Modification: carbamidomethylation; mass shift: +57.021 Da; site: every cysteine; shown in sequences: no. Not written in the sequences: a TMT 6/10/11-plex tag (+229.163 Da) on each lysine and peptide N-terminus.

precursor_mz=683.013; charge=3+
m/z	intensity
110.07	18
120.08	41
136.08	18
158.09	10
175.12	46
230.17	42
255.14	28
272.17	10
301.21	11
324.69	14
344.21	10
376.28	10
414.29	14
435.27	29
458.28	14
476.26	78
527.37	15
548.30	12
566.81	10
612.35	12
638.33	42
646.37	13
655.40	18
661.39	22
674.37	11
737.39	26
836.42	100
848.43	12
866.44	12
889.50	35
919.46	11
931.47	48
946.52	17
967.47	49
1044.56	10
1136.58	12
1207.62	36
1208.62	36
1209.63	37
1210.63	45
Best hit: STTTTDMITEVGTAFSR
Est. probability: 0.90
Other candidates: none found
Molecular formula: C83[13C]4H144N21[15N]O32S
Monoisotopic mass: 2046.0142 Da
Matched intensity: 37%
Backbone bonds with an ion: 6 of 16
Protein match: ATP-dependent (S)-NAD(P)H-hydrate dehydratase (Naxd, Q9CZ42)
Protein positions: 323-339
Taxon: Mus musculus
Measured neutral mass: 2046.017 Da
Stretches of unproven order: S1-D6, I8-T9, G12-S16
Assigned peaks:
110.07	18	none
120.08	41	immonium F
136.08	18	none
158.09	10	y1-NH3
175.12	46	y1
230.17	42	cleaved tag
255.14	28	none
272.17	10	none
301.21	11	none
324.69	14	none
344.21	10	none
376.28	10	none
414.29	14	none
435.27	29	none
458.28	14	none
476.26	78	none
527.37	15	none
548.30	12	none
566.81	10	none
612.35	12	none
638.33	42	y6
646.37	13	none
655.40	18	none
661.39	22	none
674.37	11	none
737.39	26	y7
836.42	100	b6
848.43	12	y8-H2O
866.44	12	y8
889.50	35	none
919.46	11	none
931.47	48	none
946.52	17	none
967.47	49	b7
1044.56	10	none
1136.58	12	none
1207.62	36	none
1208.62	36	none
1209.63	37	none
1210.63	45	none

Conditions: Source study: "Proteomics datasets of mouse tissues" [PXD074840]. Organism: Mus musculus. Sample conditions: strain: C57BL/6N; sex: male and female mixed in TMT set. The sample was digested using trypsin. Measured on Orbitrap Exploris 240 (HCD).